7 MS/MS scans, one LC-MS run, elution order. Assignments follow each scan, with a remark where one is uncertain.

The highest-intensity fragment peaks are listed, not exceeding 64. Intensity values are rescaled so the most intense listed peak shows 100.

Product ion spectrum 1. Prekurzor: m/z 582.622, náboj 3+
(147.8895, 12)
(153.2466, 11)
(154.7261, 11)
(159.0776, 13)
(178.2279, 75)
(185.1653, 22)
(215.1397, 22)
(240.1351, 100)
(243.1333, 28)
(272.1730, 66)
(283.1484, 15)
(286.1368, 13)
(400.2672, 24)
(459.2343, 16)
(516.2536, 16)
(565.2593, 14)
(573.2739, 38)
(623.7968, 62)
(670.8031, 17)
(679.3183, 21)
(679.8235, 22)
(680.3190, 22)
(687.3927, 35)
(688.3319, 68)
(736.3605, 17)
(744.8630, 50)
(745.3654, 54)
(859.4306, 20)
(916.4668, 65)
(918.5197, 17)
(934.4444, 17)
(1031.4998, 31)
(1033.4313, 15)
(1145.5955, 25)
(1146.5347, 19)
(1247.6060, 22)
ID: GTVLETNDGGD[Methyl]SWKPR - 0.70; alternatively GTVLETNDGGDSWK[Methyl]PR - 0.10
Matched peaks (first sequence): 159.0776 -> b2, 215.1397 -> internal LE-CO, 240.1351 -> b3-H2O, 243.1333 -> internal LE, 272.1730 -> y2, 400.2672 -> y3, 516.2536 -> y9^2+, 573.2739 -> y10^2+, 623.7968 -> y11^2+, 679.3183 -> y12-H2O^2+, 679.8235 -> y12-H2O^2+ isotope, 680.3190 -> y12-H2O^2+ 2nd isotope, 744.8630 -> y13^2+, 745.3654 -> y13^2+ isotope, 916.4668 -> y8, 1031.4998 -> y9

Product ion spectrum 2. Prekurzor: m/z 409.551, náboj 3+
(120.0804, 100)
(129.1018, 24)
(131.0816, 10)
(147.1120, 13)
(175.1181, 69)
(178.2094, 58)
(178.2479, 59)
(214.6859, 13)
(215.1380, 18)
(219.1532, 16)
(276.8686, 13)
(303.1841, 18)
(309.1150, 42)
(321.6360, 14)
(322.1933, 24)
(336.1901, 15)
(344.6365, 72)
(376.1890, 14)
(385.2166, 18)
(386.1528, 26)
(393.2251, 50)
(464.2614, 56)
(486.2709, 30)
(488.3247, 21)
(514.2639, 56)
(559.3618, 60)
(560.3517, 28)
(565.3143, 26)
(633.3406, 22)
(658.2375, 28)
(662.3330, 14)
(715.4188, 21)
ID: LRDEFTAAFR via the M+1 peak - 0.99
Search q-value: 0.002 | Protein: Uncharacterized protein (I4F81_012465, A0ACC3CI98)
Matched peaks: 120.0804 -> immonium F, 175.1181 -> y1, 322.1933 -> y2, 385.2166 -> b3, 393.2251 -> y3, 464.2614 -> y4, 486.2709 -> a4, 514.2639 -> b4, 565.3143 -> y5

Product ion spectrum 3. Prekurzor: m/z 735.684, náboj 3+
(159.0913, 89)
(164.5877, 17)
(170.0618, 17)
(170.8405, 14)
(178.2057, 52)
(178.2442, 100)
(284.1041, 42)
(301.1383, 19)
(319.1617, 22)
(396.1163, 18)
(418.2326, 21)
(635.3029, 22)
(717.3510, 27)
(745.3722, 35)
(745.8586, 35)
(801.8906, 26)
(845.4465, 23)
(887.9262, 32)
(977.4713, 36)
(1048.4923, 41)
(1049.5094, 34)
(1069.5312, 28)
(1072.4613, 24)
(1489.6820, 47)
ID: WNEATIGYAESHDQALVGDK via the M+1 peak - 0.90
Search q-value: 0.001 | Protein: Uncharacterized protein (I4F81_005674, A0ACC3BZK8)
Matched peaks: 159.0913 -> immonium W, 284.1041 -> b2-NH3, 319.1617 -> y3, 418.2326 -> y4, 635.3029 -> y12^2+, 801.8906 -> y15^2+, 845.4465 -> y8, 887.9262 -> y17^2+, 1069.5312 -> y10, 1489.6820 -> y14

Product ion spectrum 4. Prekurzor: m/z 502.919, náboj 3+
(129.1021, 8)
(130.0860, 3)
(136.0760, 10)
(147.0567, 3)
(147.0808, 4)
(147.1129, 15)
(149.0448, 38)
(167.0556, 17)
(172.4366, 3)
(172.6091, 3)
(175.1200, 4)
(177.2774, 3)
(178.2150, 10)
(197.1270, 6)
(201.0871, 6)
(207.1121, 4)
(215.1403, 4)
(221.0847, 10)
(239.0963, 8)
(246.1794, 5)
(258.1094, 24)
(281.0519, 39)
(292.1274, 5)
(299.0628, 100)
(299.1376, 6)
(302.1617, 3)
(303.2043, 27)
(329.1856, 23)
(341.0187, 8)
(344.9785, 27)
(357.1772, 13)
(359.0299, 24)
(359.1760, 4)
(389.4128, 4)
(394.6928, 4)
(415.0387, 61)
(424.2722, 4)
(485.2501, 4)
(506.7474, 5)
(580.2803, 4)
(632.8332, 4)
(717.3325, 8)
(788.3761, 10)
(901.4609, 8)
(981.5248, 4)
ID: ELAYQIAHEFER via the M+1 peak - 0.70
Matched peaks: 136.0760 -> immonium Y, 175.1200 -> y1, 215.1403 -> a2, 359.1760 -> y5^2+, 394.6928 -> y6^2+, 506.7474 -> y8-NH3^2+, 580.2803 -> y4, 717.3325 -> y5, 788.3761 -> y6, 901.4609 -> y7

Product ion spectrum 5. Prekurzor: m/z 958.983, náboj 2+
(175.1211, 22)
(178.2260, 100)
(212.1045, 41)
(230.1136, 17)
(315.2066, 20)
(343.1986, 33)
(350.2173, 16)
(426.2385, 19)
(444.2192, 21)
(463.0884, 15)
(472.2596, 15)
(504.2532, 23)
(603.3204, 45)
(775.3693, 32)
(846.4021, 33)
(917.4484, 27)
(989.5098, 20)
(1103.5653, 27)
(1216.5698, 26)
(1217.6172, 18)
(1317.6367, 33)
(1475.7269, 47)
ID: ASALVSATIDAAAGDVGNDAK - 0.90
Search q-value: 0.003 | Protein: Uncharacterized protein (I4F81_010888, A0ACC3CDQ0) | Termini: one end was not made by the enzyme
Matched peaks: 212.1045 -> b3-H2O, 230.1136 -> b3, 315.2066 -> a4, 343.1986 -> b4, 504.2532 -> y5, 603.3204 -> y6, 775.3693 -> y8, 846.4021 -> y9, 917.4484 -> y10, 1216.5698 -> y13, 1317.6367 -> y14, 1475.7269 -> y16

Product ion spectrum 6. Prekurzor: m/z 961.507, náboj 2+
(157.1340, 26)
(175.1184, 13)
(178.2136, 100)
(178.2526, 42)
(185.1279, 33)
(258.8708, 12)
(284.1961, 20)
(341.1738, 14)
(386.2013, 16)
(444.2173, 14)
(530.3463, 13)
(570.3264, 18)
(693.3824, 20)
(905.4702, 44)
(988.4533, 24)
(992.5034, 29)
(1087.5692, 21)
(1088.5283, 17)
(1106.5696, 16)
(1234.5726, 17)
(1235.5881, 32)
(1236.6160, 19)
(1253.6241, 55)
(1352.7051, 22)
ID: ALVAGSAVFNSPDYAQAIK - 0.90
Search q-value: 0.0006 | Protein: Uncharacterized protein (I4F81_005787, A0ACC3BZE2) | Termini: one end was not made by the enzyme
Matched peaks: 157.1340 -> a2, 185.1279 -> b2, 284.1961 -> b3, 570.3264 -> b7, 693.3824 -> y6, 905.4702 -> y8, 992.5034 -> y9, 1088.5283 -> y10-H2O, 1106.5696 -> y10, 1235.5881 -> y11-H2O, 1253.6241 -> y11, 1352.7051 -> y12

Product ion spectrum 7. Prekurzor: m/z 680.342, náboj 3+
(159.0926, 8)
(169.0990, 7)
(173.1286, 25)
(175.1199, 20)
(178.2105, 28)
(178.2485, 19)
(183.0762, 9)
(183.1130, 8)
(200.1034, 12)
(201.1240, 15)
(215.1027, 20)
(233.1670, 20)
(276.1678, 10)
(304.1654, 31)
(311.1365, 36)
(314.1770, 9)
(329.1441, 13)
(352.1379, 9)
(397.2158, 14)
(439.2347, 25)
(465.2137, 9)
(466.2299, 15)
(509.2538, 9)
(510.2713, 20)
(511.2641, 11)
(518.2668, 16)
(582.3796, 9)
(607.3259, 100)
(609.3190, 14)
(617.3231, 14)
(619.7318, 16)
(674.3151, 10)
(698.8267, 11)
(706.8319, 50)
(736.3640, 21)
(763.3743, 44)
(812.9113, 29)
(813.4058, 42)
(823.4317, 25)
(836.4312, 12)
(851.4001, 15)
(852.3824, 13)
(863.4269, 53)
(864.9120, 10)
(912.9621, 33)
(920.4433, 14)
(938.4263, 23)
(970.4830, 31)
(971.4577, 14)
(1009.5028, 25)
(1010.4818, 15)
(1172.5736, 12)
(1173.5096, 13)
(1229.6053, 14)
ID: VDVTVLPAEQESGAGEFLR + a sodium ion in place of a proton (+21.982 Da) (site open) - 0.40
Matched peaks: 175.1199 -> y1, 215.1027 -> b2, 314.1770 -> b3, 397.2158 -> b4-H2O, 706.8319 -> y13^2+, 763.3743 -> y14^2+, 812.9113 -> y15^2+, 813.4058 -> y15^2+ isotope, 836.4312 -> y8, 863.4269 -> y16^2+, 912.9621 -> y17^2+, 970.4830 -> y18^2+

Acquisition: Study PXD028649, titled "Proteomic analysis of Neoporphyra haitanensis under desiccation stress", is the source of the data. Sample species: Pyropia haitanensis. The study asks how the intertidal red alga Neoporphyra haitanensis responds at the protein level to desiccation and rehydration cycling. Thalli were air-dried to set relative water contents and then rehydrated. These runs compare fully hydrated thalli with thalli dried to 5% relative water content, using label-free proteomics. Experimental condition: material: thalli; treatment: hydrated (control). Digestion protease: trypsin. These are HCD spectra acquired on Orbitrap Fusion Lumos.